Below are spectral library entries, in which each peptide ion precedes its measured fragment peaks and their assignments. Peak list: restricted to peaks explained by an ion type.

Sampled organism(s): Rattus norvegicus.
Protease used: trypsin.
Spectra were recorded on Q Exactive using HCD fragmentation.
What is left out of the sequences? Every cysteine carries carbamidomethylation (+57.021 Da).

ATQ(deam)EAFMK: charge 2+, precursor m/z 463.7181
145.097	100	a2
147.113	86	y1
155.081	31	b2-H2O
173.092	61	b2
278.153	47	y2
284.125	12	b3-H2O
312.119	12	int(Q(deam)EA-H2O)
330.130	13	int(Q(deam)EA)
348.155	16	int(EAF)
425.223	28	y3
455.208	12	parent-NH3 2+
477.197	12	int(Q(deam)EAF)
496.258	48	y4
607.290	13	y5-H2O
625.300	62	y5
736.327	24	y6-H2O
754.342	94	y6
855.390	24	y7
Posterior probability: 99%

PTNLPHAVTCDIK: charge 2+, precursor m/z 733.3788
147.113	20	y1
171.113	11	a2
181.097	10	b2-H2O
199.108	11	b2
200.139	8	int(NL-CO)
216.098	8	int(TN)
228.134	3	int(NL)
235.119	11	int(PH)
260.197	34	y2
295.140	34	b3-H2O
306.156	4	int(PHA)
313.151	72	b3
375.225	3	y3
377.113	6	int(TCD)
398.240	28	a4
405.223	5	int(PHAV)
408.223	3	b4-H2O
409.207	4	b4-NH3
426.235	20	b4
472.241	4	y8 2+
495.293	4	a5
506.271	3	int(PHAVT)
520.763	10	y9 2+
523.287	3	b5
535.254	6	y4
603.782	9	b11 2+
634.328	4	y11 2+
636.302	17	y5
660.346	5	b6
684.851	4	y12 2+
724.374	3	parent-H2O 2+
731.383	7	b7
735.374	22	y6
806.408	19	y7
830.451	9	b8
943.466	15	y8
1022.510	6	y9-H2O
1040.519	100	y9
1153.606	6	y10
1206.557	24	b11
1267.640	6	y11
1319.637	4	b12
1368.689	3	y12
Posterior probability: 99%

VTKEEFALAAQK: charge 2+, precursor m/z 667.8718
147.113	69	y1
173.129	18	a2
201.124	34	b2
258.145	45	y2-NH3
346.208	28	y3
417.245	24	y4
430.243	16	y8-H2O 2+
567.811	20	y10 2+
601.365	16	y6
748.436	25	y7
877.482	38	y8
971.515	100	b9-H2O
1006.518	63	y9
Posterior probability: 99%

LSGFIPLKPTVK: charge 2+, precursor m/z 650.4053
147.112	24	y1
173.128	21	a2
183.113	8	b2-H2O
201.123	18	b2
240.134	14	b3-H2O
258.146	11	b3
292.129	27	int(SGF)
339.236	12	int(PLK)
347.228	6	y3
377.218	41	a4
387.200	6	b4-H2O
391.757	6	y7 2+
405.212	30	b4
444.281	40	y4
572.377	6	y5
636.406	10	int(PLKPTV)
782.511	100	y7
895.597	13	y8
1099.685	6	y10
Posterior probability: 99%

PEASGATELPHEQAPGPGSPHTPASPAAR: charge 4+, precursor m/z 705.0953
175.119	9	y1
199.108	65	a2
207.124	9	int(PH-CO)
227.103	77	b2
231.098	3	int(TE)
235.119	26	int(PH)
298.140	32	b3
367.160	3	b4-H2O
385.171	6	b4
396.188	4	int(PGPGS)
414.248	6	y4
454.238	4	y9 2+
513.228	4	b6
563.253	8	int(PHEQA)
572.320	4	y6
651.831	3	y14 2+
654.663	4	y20 3+
669.367	100	y7
674.321	5	b13 2+
691.350	4	y15-H2O 2+
700.354	14	y15 2+
700.856	14	y15 2+ isotope
725.314	4	b8-H2O
743.316	7	b8
769.046	3	y23 3+
770.416	29	y8
856.405	7	b9
864.424	6	y18 2+
898.920	4	b19-NH3 2+
907.455	7	y28 3+
972.470	5	y20-H2O 2+
981.471	10	y20 2+
1004.536	15	y10
1399.696	10	y15
Posterior probability: 99%